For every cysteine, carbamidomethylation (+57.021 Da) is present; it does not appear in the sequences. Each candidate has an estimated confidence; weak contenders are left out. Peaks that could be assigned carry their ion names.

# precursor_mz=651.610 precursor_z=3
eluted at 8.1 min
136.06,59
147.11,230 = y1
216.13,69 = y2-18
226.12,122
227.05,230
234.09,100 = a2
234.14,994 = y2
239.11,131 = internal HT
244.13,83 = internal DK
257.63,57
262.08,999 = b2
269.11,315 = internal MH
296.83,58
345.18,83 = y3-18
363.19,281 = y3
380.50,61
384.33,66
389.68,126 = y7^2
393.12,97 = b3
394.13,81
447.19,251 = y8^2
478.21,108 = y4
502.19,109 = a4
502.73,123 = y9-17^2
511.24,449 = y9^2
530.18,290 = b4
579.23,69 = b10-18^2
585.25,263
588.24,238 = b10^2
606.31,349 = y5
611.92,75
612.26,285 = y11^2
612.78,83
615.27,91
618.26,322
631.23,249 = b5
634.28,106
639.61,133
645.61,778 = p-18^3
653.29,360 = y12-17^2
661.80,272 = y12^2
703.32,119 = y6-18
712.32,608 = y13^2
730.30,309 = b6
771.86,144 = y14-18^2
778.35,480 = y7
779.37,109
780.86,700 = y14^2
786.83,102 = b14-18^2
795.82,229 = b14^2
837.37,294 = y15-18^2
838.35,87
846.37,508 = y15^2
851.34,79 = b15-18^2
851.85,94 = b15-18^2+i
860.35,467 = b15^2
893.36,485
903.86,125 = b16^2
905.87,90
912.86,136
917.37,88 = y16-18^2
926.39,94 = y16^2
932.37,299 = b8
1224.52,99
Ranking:
  TCMHTVSDKDGDKDESK	90%
Chemical formula: C76H125N23O33S2
Calculated mass: 1951.8252 Da
Explained intensity: 81%
Bonds covered: 14 of 16
From protein: Rab proteins geranylgeranyltransferase component A 2 (CHML, P26374)
Residues: 186-202
Taxon: Homo sapiens

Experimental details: The sample comes from Homo sapiens. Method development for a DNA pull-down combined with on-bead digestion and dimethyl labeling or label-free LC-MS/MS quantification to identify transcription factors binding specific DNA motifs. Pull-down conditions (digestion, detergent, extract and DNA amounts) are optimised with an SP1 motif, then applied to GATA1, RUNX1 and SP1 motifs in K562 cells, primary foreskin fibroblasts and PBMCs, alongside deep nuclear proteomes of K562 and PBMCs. Experimental condition: strain: K562; treatment: none (nuclear proteome); extract: nuclear extract, FASP digest; method: label-free, SAX fractionation; fraction: SAX pH 8. The peptides come from proteins digested with trypsin. Tandem mass spectra were obtained by HCD.